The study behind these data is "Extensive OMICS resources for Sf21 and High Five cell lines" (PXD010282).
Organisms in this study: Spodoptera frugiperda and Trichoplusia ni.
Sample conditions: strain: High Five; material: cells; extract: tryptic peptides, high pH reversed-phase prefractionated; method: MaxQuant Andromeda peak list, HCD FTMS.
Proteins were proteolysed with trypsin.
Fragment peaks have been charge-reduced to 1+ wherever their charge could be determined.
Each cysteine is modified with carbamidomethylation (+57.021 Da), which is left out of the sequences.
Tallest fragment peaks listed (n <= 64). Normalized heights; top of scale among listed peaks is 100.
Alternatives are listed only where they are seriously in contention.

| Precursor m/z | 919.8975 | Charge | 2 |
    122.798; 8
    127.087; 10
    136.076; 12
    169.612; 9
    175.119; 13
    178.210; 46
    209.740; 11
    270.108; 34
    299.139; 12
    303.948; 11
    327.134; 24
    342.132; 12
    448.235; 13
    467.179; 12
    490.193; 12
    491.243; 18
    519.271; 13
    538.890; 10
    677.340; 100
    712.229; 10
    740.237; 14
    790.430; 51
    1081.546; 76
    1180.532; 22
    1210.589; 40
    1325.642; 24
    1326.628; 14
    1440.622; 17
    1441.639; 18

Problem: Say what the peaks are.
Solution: 127.087 = a2, 136.076 = imm Y, 175.119 = y1, 270.108 = b3, 342.132 = internal PDE, 448.235 = y4, 519.271 = y5, 677.340 = y7, 740.237 = b7-H2O, 790.430 = y8, 1081.546 = y10, 1210.589 = y11

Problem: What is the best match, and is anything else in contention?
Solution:
  GPDEDDEYQISAAAMAR, 0.99

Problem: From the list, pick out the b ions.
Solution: b3.

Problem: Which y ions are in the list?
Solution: y1, y4, y5, y7, y8, y10 and y11.

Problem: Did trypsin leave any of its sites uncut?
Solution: No missed cleavages.

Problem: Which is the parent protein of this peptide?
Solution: Uncharacterized protein LOC113504249 (LOC113504249, A0A7E5WNC8, Trichoplusia ni), residues 3944 to 3960.